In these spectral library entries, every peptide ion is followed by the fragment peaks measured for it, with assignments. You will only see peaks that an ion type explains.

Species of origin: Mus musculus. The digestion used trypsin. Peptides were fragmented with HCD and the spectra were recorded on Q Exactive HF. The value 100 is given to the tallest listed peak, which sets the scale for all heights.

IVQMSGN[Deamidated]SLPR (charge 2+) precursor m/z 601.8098
158.0911	14.8 "y1-NH3+"
173.1269	19.3 "int(SL-CO)"
175.1183	82.6 "y1+"
185.1640	89.3 "a2+"
200.1372	4.7 "int(VQ-CO)"
201.1217	11.3 "int(SL)"
213.1588	38.1 "b2+"
228.1333	29.4 "int(VQ)"
232.1093	5.3 "int(QM-CO)"
255.1413	17.5 "y2-NH3+"
260.1035	5.1 "int(QM)"
272.1701	41.9 "y2+"
341.2169	34.0 "b3+"
472.2851	100.0 "y4+"
486.7295	30.3 "y9-H2O++"
487.2237	14.3 "y9-NH3++"
587.3074	19.1 "y5+"
644.3336	35.1 "y6+"
731.3667	58.8 "y7+"
862.4066	68.7 "y8+"
973.4344	30.6 "y9-NH3+"
990.4609	33.5 "y9+"
Confidence: very strong, 99%

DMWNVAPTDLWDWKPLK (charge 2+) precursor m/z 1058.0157
129.1014	22.1 "y1-H2O+"
130.0856	4.7 "y1-NH3+"
147.1122	13.8 "y1+"
159.0909	100.0 "immonium W"
169.0969	3.0 "int(AP)"
171.1120	3.3 "int(VA)"
183.1479	4.8 "int(PL-CO)"
186.1233	4.4 "int(NV-CO)"
199.1062	2.8 "int(PT)"
211.1432	5.0 "int(PL)"
214.1172	4.9 "int(NV)"
219.0789	12.1 "a2+"
247.0743	4.2 "b2+"
301.1274	42.0 "int(WN)"
314.1336	10.4 "int(PTD)"
315.1792	4.7 "int(WK)"
357.2474	34.4 "y3+"
400.1942	11.3 "int(WNV)"
427.2187	10.9 "int(PTDL)"
432.1705	2.8 "int(MWN)"
433.1511	27.2 "b3+"
485.3433	9.8 "y4+"
547.1953	32.4 "b4+"
613.2905	3.1 "int(PTDLW)"
629.2378	4.4 "b5-NH3+"
646.2555	22.3 "b5+"
671.4161	23.1 "y5+"
717.2954	5.5 "b6+"
728.3181	22.4 "int(PTDLWD)"
786.4515	4.9 "y6+"
915.3896	2.7 "b8+"
1085.6045	3.6 "y8+"
1398.7461	56.9 "y11+"
1469.7701	38.5 "y12+"
1568.8395	5.4 "y13+"
1682.8937	3.4 "y14+"
Confidence: very strong, 99%

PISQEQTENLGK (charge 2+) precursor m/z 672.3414
129.1018	26.8 "y1-H2O+"
130.0860	13.1 "y1-NH3+"
147.1122	21.1 "y1+"
183.1484	100.0 "a2+"
186.1229	5.6 "y2-H2O+"
187.1076	1.9 "y2-NH3+"
200.1378	2.9 "int(NL-CO)"
201.1221	4.7 "int(IS)"
204.1334	22.8 "y2+"
211.1428	29.7 "b2+"
216.0980	10.6 "int(SQ)"
228.1337	2.0 "int(NL)"
244.0910	1.8 "int(EN)"
298.1759	9.6 "b3+"
317.2162	7.8 "y3+"
345.1374	5.2 "int(SQE)"
426.2326	2.0 "b4+"
431.2619	9.7 "y4+"
473.1933	5.0 "int(SQEQ)"
555.2692	2.3 "b5+"
560.3010	8.9 "y5+"
661.3525	10.4 "y6+"
663.8309	10.5 "precursor-NH3++"
772.3773	1.7 "y7-NH3+"
789.4021	6.0 "y7+"
918.4476	8.9 "y8+"
1029.4709	2.1 "y9-NH3+"
1046.5010	2.8 "y9+"
1116.5106	2.5 "y10-NH3+"
1133.5394	35.6 "y10+"
1246.6265	5.3 "y11+"
Confidence: very strong, 99%

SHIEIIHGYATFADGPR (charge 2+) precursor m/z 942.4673
120.0806	7.6 "immonium F"
175.1187	35.2 "y1+"
225.0970	74.6 "b2+"
329.1903	100.0 "y3+"
338.1814	42.5 "b3+"
467.2216	56.0 "b4+"
580.3063	42.6 "b5+"
693.3916	14.4 "b6+"
1054.4861	37.9 "y10+"
1191.5319	49.1 "y11+"
1304.6166	17.2 "y12+"
1417.6998	9.5 "y13+"
1546.7816	9.4 "y14+"
Confidence: very strong, 99%

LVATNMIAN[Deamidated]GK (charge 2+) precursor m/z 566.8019
129.1018	32.7 "y1-H2O+"
130.0858	8.6 "y1-NH3+"
143.1172	1.6 "int(VA-CO)"
145.0963	1.7 "int(AT-CO)"
147.1125	10.8 "y1+"
157.1328	1.3 "int(IA-CO)"
171.1118	4.8 "int(VA)"
173.0908	4.0 "int(AT)"
185.1263	1.2 "int(IA)"
185.1640	100.0 "a2+"
186.1237	1.5 "y2-H2O+"
204.1332	20.5 "y2+"
213.1588	39.1 "b2+"
216.0966	6.7 "int(TN)"
217.1361	1.6 "int(MI-CO)"
218.0942	1.6 "int(NM-CO)"
245.1295	1.2 "int(MI)"
246.0895	3.9 "int(NM)"
269.1226	3.9 "int(ATN-H2O)"
284.1947	4.7 "b3+"
287.1328	12.1 "int(ATN)"
301.1492	1.2 "y3-H2O+"
319.1591	11.8 "y3+"
347.1353	5.4 "int(TNM)"
372.1836	1.7 "y4-H2O+"
390.1971	29.6 "y4+"
418.1750	10.4 "int(ATNM)"
431.1921	1.3 "int(MIAN[Deamidated])"
460.2202	2.0 "int(TNMI)"
503.2799	15.3 "y5+"
634.3196	8.7 "y6+"
748.3627	10.3 "y7+"
849.4099	14.1 "y8+"
902.4361	4.0 "y9-H2O+"
920.4460	43.6 "y9+"
Confidence: very strong, 99%